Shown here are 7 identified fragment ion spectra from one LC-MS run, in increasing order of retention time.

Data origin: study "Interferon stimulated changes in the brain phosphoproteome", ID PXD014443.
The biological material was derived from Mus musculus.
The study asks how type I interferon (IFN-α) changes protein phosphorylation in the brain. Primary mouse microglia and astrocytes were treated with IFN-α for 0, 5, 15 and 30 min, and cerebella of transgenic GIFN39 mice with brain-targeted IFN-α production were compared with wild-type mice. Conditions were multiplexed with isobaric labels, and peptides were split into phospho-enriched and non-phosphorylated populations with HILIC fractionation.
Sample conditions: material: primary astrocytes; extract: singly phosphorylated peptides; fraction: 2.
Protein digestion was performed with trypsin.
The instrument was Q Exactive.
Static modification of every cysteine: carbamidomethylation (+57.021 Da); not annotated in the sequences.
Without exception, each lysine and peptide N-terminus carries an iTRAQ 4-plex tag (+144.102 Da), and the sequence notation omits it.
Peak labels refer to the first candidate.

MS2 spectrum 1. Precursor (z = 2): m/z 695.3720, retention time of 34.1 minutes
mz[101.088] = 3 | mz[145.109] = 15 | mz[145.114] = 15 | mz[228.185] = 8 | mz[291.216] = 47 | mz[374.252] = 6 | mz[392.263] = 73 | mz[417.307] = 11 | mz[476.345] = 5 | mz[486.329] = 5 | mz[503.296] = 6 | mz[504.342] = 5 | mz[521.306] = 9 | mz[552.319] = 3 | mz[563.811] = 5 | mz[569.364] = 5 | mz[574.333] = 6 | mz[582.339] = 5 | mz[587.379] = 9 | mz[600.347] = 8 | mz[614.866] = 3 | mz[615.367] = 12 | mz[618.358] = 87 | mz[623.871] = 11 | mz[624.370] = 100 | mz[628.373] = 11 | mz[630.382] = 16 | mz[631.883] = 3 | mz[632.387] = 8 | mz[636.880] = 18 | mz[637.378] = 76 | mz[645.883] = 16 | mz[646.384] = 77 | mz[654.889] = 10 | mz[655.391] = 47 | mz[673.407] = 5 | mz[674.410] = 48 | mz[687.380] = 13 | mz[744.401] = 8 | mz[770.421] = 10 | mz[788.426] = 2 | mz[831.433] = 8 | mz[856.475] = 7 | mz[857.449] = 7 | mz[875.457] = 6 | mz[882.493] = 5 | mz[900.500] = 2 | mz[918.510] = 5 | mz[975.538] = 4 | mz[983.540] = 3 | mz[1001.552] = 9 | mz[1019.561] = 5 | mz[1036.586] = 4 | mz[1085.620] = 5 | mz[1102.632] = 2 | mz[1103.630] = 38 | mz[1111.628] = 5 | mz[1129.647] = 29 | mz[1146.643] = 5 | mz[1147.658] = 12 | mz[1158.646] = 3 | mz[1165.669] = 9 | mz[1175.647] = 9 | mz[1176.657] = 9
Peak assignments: 291.216 -> y1 +K, 392.263 -> y2 +T, 521.306 -> y3 +E, 618.358 -> y4 +P, 417.307 -> b1 +K, 504.342 -> b2 +S, 374.252 -> y2-H2O, 503.296 -> y3-H2O, 600.347 -> y4-H2O, 687.380 -> y5-H3PO4, 788.426 -> y6-H3PO4, 875.457 -> y7-H3PO4, 486.329 -> b2-H2O, 587.379 -> b3-H2O, 674.410 -> b4-H3PO4, 900.500 -> b6-H3PO4, 1001.552 -> b7-H3PO4, 476.345 -> a2, 646.384 -> parent-H3PO4++, 145.109 -> whole tag
First choice: KSTS(+79.97)PETK (98%)
Mods: phosphorylation on S4; Calculated monoisotopic mass: 1388.7278 Da; Mass error: +1.2 ppm; From protein: Rho GTPase-activating protein 21 (Arhgap21, Q6DFV3); Location: 1552-1559; Order not shown by the fragments: T3-S4

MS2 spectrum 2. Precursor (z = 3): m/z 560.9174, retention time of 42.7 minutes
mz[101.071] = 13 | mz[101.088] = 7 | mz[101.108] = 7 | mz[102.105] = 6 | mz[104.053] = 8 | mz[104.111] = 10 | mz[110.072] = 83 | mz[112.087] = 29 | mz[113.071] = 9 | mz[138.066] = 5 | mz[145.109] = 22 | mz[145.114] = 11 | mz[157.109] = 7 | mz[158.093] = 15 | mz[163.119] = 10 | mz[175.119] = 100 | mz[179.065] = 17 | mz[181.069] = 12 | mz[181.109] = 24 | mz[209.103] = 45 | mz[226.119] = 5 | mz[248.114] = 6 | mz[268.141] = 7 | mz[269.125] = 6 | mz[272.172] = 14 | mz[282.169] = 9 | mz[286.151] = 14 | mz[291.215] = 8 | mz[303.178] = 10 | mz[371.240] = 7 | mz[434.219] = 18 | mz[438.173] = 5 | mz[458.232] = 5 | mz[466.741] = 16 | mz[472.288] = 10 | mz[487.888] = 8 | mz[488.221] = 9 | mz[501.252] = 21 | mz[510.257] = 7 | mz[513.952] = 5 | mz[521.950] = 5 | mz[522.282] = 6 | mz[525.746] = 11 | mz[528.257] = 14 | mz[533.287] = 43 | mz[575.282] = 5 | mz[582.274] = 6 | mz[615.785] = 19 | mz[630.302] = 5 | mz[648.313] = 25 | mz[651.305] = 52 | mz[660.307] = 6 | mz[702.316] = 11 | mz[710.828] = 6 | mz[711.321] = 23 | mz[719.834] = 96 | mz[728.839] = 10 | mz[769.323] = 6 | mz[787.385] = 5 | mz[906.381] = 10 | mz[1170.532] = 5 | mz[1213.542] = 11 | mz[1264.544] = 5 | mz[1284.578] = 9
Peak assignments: 175.119 -> y1 +R, 303.178 -> y2 +Q, 434.219 -> y3 +M, 533.287 -> y4 +V, 648.313 -> y5 +D, 466.741 -> y7++ +QR, 282.169 -> b1 +H, 582.274 -> b5, 157.109 -> y1-H2O, 158.093 -> y1-NH3, 286.151 -> y2-NH3, 630.302 -> y5-H2O, 787.385 -> y6-NH3, 458.232 -> y7-NH3++, 501.252 -> y8-H3PO4++, 615.785 -> y11-H3PO4++, 525.746 -> b9-H3PO4++, 575.282 -> b10-H3PO4++, 528.257 -> parent-H3PO4+++, 101.071 -> immonium Q, 104.053 -> immonium M, 110.072 -> immonium H, 112.087 -> immonium R-NH3, 145.109 -> whole tag
First choice: HAGGDS(+79.97)QRDVMQR (99%)
Mods: phosphorylation on S6; Calculated monoisotopic mass: 1679.7321 Da; Mass error: -1.0 ppm; From protein: N-acetylgalactosaminyltransferase 7 (Galnt7, Q80VA0); Location: 98-110; Order not shown by the fragments: A2-D5, Q7-R8

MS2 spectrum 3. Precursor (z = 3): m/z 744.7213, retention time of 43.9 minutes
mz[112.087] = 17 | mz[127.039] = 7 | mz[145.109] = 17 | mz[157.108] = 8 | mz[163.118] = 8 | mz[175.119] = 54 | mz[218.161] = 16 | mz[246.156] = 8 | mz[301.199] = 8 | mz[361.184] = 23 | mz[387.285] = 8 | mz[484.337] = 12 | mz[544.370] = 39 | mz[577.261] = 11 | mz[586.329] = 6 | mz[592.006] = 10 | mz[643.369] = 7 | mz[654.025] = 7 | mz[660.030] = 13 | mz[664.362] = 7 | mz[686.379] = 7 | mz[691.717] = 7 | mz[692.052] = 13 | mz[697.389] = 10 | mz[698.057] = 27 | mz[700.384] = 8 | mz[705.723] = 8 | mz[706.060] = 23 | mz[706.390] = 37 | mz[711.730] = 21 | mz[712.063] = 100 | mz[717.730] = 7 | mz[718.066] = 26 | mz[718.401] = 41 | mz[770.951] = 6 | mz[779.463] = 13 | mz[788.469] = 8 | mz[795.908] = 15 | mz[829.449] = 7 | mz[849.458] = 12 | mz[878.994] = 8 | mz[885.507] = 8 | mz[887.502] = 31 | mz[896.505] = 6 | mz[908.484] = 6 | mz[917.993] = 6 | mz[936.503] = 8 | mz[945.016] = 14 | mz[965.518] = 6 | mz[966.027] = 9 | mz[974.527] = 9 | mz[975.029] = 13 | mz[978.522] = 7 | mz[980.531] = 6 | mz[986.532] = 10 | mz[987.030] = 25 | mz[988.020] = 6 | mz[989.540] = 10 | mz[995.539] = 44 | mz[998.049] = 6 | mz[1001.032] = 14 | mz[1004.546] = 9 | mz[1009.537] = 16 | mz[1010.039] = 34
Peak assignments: 175.119 -> y1 +R, 544.370 -> y3 +PK, 246.156 -> b1 +T, 361.184 -> b2 +D, 577.261 -> b4 +SE, 849.458 -> b5 +K, 157.108 -> y1-H2O, 885.507 -> y7-H3PO4, 643.369 -> y10-H3PO4++, 779.463 -> y11-H3PO4++, 887.502 -> y13-H3PO4++, 945.016 -> y14-H3PO4++, 795.908 -> b12-H3PO4++, 980.531 -> b14-H3PO4++, 218.161 -> a1, 712.063 -> parent-H3PO4+++, 586.329 -> internal-SEKP, 112.087 -> immonium R-NH3, 145.109 -> whole tag
First choice: TDSEKPFRGSQS(+79.97)PKR (95%)
Mods: phosphorylation on S12; Calculated monoisotopic mass: 2231.1425 Da; Mass error: -0.2 ppm; From protein: Thyroid hormone receptor-associated protein 3 (Thrap3, Q569Z6); Location: 394-408; Order not shown by the fragments: S3-E4, P6-S12, P13-K14

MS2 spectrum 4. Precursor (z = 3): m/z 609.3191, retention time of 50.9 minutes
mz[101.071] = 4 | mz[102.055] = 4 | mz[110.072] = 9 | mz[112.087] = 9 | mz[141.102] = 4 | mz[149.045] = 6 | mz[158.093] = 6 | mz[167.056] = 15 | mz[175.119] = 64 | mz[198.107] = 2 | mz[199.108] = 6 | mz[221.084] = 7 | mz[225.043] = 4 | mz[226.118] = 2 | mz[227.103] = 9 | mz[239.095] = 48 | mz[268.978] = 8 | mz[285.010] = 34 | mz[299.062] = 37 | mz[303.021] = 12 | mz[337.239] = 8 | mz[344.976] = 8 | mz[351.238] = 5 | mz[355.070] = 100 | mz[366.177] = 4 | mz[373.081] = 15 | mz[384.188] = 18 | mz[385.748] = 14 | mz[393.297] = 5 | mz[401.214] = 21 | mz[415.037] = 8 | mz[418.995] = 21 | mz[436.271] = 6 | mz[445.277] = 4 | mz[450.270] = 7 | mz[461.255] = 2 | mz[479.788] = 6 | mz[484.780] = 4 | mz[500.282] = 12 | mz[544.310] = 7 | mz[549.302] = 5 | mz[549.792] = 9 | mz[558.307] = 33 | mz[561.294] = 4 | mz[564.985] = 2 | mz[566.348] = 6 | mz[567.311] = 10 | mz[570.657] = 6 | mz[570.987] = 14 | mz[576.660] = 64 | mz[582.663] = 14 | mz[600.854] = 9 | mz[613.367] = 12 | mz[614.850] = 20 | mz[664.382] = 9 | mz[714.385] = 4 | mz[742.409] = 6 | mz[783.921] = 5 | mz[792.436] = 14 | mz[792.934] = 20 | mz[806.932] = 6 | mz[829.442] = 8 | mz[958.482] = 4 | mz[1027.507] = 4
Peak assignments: 175.119 -> y1 +R, 401.214 -> y3 +PE, 500.282 -> y4 +V, 613.367 -> y5 +I, 742.409 -> y6 +E, 829.442 -> y7 +S, 958.482 -> y8 +E, 351.238 -> b3++ +RKQ, 158.093 -> y1-NH3, 384.188 -> y3-NH3, 1027.507 -> y9-H3PO4, 714.385 -> y11-H3PO4++, 385.748 -> b4-H3PO4++, 450.270 -> b5-H3PO4++, 558.307 -> b7-H3PO4++, 614.850 -> b8-H3PO4++, 664.382 -> b9-H3PO4++, 576.660 -> parent-H3PO4+++, 101.071 -> immonium Q, 102.055 -> immonium E, 112.087 -> immonium R-NH3
First choice: RKQS(+79.97)ESEIVPER (99%)
Mods: phosphorylation on S4; Calculated monoisotopic mass: 1824.9339 Da; Mass error: +0.9 ppm; From protein: TBC1 domain family member 14 (Tbc1d14, Q8CGA2); Location: 89-100; Order not shown by the fragments: R1-Q3, P10-E11

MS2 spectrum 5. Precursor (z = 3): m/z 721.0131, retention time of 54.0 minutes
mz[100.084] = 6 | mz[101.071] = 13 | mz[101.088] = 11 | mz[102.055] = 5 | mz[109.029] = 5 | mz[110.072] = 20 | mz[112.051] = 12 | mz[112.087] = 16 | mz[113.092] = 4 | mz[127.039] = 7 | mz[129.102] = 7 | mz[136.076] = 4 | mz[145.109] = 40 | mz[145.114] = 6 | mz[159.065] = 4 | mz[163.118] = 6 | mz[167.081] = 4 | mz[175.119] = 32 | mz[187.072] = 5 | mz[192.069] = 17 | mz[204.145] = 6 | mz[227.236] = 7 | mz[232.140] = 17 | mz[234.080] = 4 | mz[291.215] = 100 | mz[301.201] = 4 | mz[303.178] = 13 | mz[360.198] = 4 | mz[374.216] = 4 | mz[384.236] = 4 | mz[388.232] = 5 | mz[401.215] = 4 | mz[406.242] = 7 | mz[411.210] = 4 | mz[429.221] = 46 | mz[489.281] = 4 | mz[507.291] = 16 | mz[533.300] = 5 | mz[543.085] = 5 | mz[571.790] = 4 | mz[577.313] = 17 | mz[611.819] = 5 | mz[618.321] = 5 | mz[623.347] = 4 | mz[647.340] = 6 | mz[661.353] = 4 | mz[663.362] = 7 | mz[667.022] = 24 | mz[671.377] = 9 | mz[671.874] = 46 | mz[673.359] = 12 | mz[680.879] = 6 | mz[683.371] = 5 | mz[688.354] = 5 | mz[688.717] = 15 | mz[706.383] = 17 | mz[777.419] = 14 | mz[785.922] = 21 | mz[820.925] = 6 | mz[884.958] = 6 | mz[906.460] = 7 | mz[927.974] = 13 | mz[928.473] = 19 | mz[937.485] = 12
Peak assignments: 291.215 -> y1 +K, 406.242 -> y2 +D, 507.291 -> y3 +T, 706.383 -> y5 +AQ, 777.419 -> y6 +A, 906.460 -> y7 +E, 232.140 -> b1 +S, 360.198 -> b2 +Q, 388.232 -> y2-H2O, 489.281 -> y3-H2O, 618.321 -> y4-NH3, 429.221 -> b3-H3PO4, 204.145 -> a1, 688.354 -> parent-H3PO4+++, 384.236 -> internal-LRGG, 101.071 -> immonium Q, 102.055 -> immonium E, 112.087 -> immonium R-NH3, 145.109 -> whole tag, 113.092 -> immonium R-NH3 M+1
First choice: SQS(+79.97)PLRGGM(+15.99)TEAAQTDK (98%)
Mods: phosphorylation on S3 and oxidation on M9; Calculated monoisotopic mass: 2160.0126 Da; Mass error: +2.3 ppm; From protein: BAG family molecular chaperone regulator 3 (Bag3, Q9JLV1); Location: 136-152; Order not shown by the fragments: S3-T10, A13-Q14

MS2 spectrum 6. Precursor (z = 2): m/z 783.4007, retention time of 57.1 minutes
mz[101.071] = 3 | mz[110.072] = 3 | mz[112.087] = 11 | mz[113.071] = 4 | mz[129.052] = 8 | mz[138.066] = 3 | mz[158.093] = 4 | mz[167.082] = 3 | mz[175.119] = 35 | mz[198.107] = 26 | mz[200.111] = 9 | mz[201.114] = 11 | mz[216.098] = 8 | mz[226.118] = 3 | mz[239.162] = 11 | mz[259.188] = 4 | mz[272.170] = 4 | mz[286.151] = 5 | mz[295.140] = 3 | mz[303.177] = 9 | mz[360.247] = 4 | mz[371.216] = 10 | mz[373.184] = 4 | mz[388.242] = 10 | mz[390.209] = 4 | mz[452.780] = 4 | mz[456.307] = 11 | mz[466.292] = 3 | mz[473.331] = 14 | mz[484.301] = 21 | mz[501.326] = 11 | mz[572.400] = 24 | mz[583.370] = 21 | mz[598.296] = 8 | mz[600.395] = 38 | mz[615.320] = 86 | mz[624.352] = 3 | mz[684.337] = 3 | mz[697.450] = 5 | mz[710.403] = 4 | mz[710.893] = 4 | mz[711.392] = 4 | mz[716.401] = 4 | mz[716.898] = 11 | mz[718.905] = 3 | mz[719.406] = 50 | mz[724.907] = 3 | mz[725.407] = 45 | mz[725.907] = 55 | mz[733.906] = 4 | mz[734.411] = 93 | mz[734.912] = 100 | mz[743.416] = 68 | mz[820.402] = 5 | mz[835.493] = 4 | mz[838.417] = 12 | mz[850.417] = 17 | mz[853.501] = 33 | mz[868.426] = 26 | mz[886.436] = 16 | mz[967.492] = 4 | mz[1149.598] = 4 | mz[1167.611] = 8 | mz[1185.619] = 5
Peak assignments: 175.119 -> y1 +R, 303.177 -> y2 +Q, 390.209 -> y3 +S, 615.320 -> y5 +PQ, 388.242 -> b2 +RS, 501.326 -> b3 +I, 600.395 -> b4 +V, 697.450 -> b5 +P, 158.093 -> y1-NH3, 286.151 -> y2-NH3, 373.184 -> y3-NH3, 598.296 -> y5-NH3, 684.337 -> y6-H3PO4, 868.426 -> y8-H3PO4, 967.492 -> y9-H3PO4, 1167.611 -> y11-H3PO4, 371.216 -> b2-NH3, 484.301 -> b3-NH3, 583.370 -> b4-NH3, 853.501 -> b7-H3PO4, 360.247 -> a2, 473.331 -> a3, 572.400 -> a4, 734.411 -> parent-H3PO4++, 216.098 -> internal-QS, 226.118 -> internal-PQ, 101.071 -> immonium Q, 112.087 -> immonium R-NH3, 734.912 -> parent-H3PO4++ M+1
First choice: RSIVPSS(+79.97)PQSQR (95%)
Mods: phosphorylation on S7; Calculated monoisotopic mass: 1564.7845 Da; Mass error: +1.5 ppm; From protein: Stromal interaction molecule 2 (Stim2, P83093); Location: 517-528; Order not shown by the fragments: R1-S2, S6-S7, P8-Q9

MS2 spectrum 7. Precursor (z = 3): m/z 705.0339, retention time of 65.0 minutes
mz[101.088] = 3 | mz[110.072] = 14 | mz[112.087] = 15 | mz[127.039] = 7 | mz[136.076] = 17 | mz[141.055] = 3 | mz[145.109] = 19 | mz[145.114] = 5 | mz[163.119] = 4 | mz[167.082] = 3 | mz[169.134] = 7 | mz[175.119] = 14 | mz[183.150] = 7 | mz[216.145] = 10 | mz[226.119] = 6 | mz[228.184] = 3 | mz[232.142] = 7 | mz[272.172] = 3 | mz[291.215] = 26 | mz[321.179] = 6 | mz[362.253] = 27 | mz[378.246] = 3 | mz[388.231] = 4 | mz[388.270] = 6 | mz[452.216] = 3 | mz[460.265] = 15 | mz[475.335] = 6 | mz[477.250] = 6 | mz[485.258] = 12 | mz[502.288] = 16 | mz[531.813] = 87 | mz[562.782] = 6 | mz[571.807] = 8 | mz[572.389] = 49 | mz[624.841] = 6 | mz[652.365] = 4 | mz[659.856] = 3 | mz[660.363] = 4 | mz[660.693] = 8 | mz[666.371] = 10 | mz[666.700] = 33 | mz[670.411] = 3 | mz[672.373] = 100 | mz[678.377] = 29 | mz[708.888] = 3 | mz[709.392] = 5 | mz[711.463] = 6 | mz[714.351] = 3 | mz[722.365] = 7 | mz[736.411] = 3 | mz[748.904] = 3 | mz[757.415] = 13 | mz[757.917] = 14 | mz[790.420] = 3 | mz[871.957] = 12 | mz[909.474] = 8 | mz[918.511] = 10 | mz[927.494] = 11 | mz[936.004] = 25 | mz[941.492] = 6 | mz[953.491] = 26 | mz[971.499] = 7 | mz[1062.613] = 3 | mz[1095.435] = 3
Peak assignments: 291.215 -> y1 +K, 362.253 -> y2 +A, 475.335 -> y3 +L, 572.389 -> y4 +P, 1062.613 -> y8, 531.813 -> y8++, 624.841 -> y10++ +AD, 232.142 -> b1 +S, 502.288 -> b3 +NR, 711.463 -> y5-NH3, 708.888 -> y12-H3PO4++, 757.415 -> y13-H3PO4++, 485.258 -> b3-NH3, 953.491 -> b8-H3PO4, 477.250 -> b8-H3PO4++, 562.782 -> b10-H3PO4++, 722.365 -> b12-H3PO4++, 672.373 -> parent-H3PO4+++, 112.087 -> immonium R-NH3, 136.076 -> immonium Y, 145.109 -> whole tag, 709.392 -> y12-H3PO4++ M+1, 757.917 -> y13-H3PO4++ M+1
First choice: SNRPVS(+79.97)ADGNYRPLAK (99%)
Mods: phosphorylation on S6; Calculated monoisotopic mass: 2112.0721 Da; Mass error: +3.7 ppm; From protein: Pericentriolar material 1 protein (Pcm1, Q9R0L6); Location: 952-967; Order not shown by the fragments: N2-R3, P4-S6, A7-D8, G9-R12